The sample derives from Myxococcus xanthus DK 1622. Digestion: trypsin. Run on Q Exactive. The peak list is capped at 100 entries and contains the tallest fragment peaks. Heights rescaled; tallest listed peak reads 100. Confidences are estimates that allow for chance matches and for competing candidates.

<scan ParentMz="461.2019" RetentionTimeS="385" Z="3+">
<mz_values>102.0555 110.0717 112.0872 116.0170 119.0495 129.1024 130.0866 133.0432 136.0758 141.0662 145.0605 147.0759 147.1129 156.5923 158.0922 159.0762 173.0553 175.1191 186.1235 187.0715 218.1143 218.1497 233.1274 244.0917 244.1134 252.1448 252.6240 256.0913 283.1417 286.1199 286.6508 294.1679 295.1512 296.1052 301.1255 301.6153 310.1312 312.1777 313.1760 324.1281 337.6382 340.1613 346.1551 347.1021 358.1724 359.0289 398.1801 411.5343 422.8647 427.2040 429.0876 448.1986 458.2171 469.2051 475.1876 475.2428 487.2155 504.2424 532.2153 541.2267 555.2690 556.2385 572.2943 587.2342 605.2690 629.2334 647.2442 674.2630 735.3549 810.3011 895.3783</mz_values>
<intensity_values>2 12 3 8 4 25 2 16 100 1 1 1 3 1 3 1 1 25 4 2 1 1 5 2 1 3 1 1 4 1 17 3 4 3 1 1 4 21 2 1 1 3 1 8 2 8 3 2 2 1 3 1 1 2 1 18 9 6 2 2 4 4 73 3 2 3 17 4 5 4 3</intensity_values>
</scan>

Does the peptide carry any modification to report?
Yes, the following: carbamidomethylation on C6.

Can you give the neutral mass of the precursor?
1380.584 Da; that is (m/z − 1.00728) times 3.

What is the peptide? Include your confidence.
DGKGEC[Carbamidomethyl]YPYHR
Posterior probability: 99%

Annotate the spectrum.
imm E = 102.0555, imm H = 110.0717, imm R-NH3 = 112.0872, imm C(cam) = 133.0432, imm Y = 136.0758, a2 = 145.0605, y2²⁺ = 156.5923, y1-NH3 = 158.0922, internal-GE-CO = 159.0762, b2 = 173.0553, y1 = 175.1191, internal-GK = 186.1235, internal-GE = 187.0715, b5²⁺ = 244.1134, b3-H2O = 283.1417, y4²⁺ = 286.6508, y2-H2O = 294.1679, y2-NH3 = 295.1512, y2 = 312.1777, b6²⁺ = 324.1281, b4-H2O = 340.1613, internal-GEC[Carbamidomethyl] = 347.1021, b4 = 358.1724, internal-PYH = 398.1801, y6²⁺ = 448.1986, y3-NH3 = 458.2171, b5-H2O = 469.2051, y3 = 475.2428, b5 = 487.2155, y8²⁺ = 541.2267, y4-NH3 = 555.2690, y4 = 572.2943, y9²⁺ = 605.2690, b6-H2O = 629.2334, b6 = 647.2442, y5 = 735.3549, b7 = 810.3011, y6 = 895.3783

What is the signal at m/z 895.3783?
Assignment for m/z 895.3783: y6, i.e. the last 6 residues (CYPYHR), charge 1+.

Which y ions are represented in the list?
y1, y2, y3, y4, y5, y6, y8 and y9.

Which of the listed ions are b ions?
b2, b4, b5, b6 and b7.

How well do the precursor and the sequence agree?
Theoretical m/z = 461.2033, thus error = -3.0 ppm.